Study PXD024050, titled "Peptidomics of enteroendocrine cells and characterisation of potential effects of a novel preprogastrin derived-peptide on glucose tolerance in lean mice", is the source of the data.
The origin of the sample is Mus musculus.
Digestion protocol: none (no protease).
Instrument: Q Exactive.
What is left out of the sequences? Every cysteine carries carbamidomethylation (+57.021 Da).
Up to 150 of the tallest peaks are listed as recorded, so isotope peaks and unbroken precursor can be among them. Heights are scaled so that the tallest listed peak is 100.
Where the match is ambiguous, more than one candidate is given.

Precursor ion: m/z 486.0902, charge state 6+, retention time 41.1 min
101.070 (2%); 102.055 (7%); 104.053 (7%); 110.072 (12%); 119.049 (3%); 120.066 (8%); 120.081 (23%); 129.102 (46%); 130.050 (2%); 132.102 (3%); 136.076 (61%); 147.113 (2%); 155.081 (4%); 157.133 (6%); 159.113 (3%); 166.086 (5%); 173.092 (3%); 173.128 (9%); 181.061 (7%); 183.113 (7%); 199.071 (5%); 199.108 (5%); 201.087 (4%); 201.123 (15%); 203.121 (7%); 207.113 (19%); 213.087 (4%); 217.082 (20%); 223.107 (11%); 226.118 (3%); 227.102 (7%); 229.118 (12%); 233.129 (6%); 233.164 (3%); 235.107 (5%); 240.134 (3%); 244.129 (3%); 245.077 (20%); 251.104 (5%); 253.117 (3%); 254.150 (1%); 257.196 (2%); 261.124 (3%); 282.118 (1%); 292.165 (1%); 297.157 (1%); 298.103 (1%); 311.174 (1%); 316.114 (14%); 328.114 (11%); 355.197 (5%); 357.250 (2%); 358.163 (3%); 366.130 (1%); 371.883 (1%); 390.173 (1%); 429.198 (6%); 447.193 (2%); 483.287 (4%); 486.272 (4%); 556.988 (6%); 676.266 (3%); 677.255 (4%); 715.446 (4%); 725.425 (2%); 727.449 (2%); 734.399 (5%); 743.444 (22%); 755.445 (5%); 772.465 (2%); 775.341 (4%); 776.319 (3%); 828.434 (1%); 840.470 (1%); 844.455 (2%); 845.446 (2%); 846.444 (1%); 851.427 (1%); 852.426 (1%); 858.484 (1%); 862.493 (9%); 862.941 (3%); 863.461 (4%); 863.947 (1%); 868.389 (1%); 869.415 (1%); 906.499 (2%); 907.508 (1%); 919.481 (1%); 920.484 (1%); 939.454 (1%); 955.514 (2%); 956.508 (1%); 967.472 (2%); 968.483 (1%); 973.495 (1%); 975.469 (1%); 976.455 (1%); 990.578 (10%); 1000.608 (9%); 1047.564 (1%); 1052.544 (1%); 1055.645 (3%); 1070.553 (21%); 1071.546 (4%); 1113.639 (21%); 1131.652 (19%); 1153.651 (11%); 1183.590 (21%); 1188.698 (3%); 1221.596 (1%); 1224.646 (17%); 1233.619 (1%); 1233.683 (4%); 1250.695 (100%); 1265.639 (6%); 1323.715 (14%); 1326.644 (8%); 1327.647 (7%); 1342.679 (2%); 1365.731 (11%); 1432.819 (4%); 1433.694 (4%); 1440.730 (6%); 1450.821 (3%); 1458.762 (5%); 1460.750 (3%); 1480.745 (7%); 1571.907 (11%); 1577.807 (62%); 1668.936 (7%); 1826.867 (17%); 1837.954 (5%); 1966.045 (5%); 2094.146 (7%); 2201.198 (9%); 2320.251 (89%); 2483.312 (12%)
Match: LDEAYPEKKLFPDDPYKKARQKMT (confidence 99%)
Modified residues: none
Formula: C132H207N33O39S
Monoisotopic mass: 2910.4950 Da
Precursor error: +0.9 ppm
Explained intensity: 59%
Bond coverage: 18 of 23
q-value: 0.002
From protein: Glutathione S-transferase omega-1 (Gsto1, O09131)
Position in protein: 93-116
Residues whose order the peaks leave open: L1-D2, P6-E7, A19-K22
Explained peaks: y1 = 120.07, y2 = 251.10, y6 = 734.40, y7 = 862.49, y8 = 990.58, y9 = 1153.65, y10 = 1250.70, y11 = 1365.73, y12 = 1480.75, y13 = 1577.81, y14(2+) = 862.94, y15 = 1837.95, y15(2+) = 919.48, y16 = 1966.05, y17 = 2094.15, y17(2+) = 1047.56, y19 = 2320.25, y20 = 2483.31, y20(3+) = 828.43, b2 = 229.12, b3 = 358.16, b4 = 429.20, y1-H2O = 102.06, y10-NH3 = 1233.68, a2 = 201.12, int EA-CO = 173.09, int PE-CO = 199.11, int EA = 201.09, int AY-CO = 207.11, int PD = 213.09, int DE-CO = 217.08, int PE = 227.10, int YP-CO = 233.13, int AY = 235.11, int DE = 245.08, int KK = 257.20, int YP = 261.12, int YK = 292.17, int DEA-H2O = 298.10, int DEA = 316.11, int PDD = 328.11, int PEK = 355.20, int PEKKLF = 743.44, immonium Q = 101.07, immonium M = 104.05, immonium F = 120.08, immonium Y = 136.08